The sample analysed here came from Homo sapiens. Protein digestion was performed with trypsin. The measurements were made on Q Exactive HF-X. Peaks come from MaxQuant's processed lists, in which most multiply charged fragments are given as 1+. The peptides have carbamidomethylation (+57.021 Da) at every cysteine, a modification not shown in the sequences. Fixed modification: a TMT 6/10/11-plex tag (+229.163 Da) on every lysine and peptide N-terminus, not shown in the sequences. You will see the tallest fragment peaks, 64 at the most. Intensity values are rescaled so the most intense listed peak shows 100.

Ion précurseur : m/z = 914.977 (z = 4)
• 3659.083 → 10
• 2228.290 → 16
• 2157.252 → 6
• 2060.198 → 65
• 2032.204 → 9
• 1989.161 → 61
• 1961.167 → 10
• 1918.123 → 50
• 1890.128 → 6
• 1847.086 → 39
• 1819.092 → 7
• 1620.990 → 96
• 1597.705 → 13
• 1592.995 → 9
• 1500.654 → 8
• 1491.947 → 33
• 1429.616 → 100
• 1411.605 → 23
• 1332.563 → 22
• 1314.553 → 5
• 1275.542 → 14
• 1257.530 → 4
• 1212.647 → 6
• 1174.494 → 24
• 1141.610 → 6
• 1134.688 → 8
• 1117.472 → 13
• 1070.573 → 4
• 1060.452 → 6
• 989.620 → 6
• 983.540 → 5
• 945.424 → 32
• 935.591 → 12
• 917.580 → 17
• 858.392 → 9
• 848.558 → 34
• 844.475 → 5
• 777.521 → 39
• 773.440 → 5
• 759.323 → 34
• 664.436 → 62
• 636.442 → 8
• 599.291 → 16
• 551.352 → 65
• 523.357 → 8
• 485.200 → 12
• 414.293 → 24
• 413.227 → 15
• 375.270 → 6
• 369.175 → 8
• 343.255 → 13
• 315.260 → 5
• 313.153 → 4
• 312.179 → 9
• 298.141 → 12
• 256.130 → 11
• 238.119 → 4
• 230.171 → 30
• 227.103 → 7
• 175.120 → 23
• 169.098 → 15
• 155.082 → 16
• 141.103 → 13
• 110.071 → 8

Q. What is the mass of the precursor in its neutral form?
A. 3655.879 Da, from (m/z − 1.00728) × 4.

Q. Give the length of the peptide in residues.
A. It contains 32 residues.

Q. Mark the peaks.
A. y1 +R (175.120) | y2 +H (312.179) | y3 +T (413.227) | y5 +GE (599.291) | y6 +C (759.323) | y7 +V (858.392) | y8 +S (945.424) | y9 +D (1060.452) | y10 +G (1117.472) | y11 +G (1174.494) | y12 +T (1275.542) | y13 +G (1332.563) | y14 +P (1429.616) | y15 +A (1500.654) | y16 +P (1597.705) | b1 +L (343.255) | b2 +A (414.293) | b3 +H (551.352) | b4 +L (664.436) | b5 +L (777.521) | b6 +A (848.558) | b7 +S (935.591) | b9 +AQ (1134.688) | b10 +K (1491.947) | b11 +E (1620.990) | b13 +PE (1847.086) | b14 +A (1918.123) | b15 +A (1989.161) | b16 +A (2060.198) | b17 +P (2157.252) | b18 +A (2228.290) | y12-H2O (1257.530) | y13-H2O (1314.553) | y14-H2O (1411.605) | b7-H2O (917.580) | a1 (315.260) | a3 (523.357) | a4 (636.442) | a11 (1592.995) | a13 (1819.092) | a14 (1890.128) | a15 (1961.167) | a16 (2032.204) | internal-AP-CO (141.103) | internal-PG (155.082) | internal-AP (169.098) | internal-EP (227.103) | internal-PGT-H2O (238.119) | internal-PGT (256.130) | internal-PEA (298.141) | internal-PGTG (313.153) | internal-PGTGGD (485.200) | immonium H (110.071) | whole tag (230.171)

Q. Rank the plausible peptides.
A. LAHLLASAQKEPEAAAPAPGTGGDSVCGETHR
Probability correct: 99%